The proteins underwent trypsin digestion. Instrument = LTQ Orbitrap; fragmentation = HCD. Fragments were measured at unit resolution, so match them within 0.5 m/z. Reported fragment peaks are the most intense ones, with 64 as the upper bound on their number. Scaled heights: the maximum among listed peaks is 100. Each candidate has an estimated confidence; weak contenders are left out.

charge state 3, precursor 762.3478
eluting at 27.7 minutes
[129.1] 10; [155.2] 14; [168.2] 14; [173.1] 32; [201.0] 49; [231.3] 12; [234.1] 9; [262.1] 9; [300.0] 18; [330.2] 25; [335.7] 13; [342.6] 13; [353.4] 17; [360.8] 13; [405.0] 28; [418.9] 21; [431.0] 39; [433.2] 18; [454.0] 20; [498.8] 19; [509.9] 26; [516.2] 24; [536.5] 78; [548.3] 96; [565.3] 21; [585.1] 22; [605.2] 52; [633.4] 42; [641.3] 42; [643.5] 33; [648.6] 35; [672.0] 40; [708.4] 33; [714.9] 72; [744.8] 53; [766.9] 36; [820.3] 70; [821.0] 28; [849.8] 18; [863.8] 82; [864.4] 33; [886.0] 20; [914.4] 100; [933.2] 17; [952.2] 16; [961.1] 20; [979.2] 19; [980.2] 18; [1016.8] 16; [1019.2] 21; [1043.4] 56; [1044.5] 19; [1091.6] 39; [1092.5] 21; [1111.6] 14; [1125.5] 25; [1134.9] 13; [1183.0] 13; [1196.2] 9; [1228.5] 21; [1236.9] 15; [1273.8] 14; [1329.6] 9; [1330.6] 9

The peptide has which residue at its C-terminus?
Arginine (R).

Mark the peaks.
262.1 [y2]; 1091.6 [y9]; 1228.5 [y10]; 1329.6 [y11]; 714.9 [y12++]; 820.3 [y14++]; 863.8 [y15++]; 914.4 [y16++]; 1043.4 [y18++]; 201.0 [b2]; 330.2 [b3]; 173.1 [a2]; 1092.5 [y9 isotope]; 1330.6 [y11 isotope]

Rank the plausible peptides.
AEEETSPLVTHQNQEENSSR
Reliability: 99%

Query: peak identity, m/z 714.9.
m/z 714.9 is due to y12++, that is, the last 12 residues (VTHQNQEENSSR), charge 2+.

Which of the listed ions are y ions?
y2, y9, y10, y11, y12, y14, y15, y16 and y18.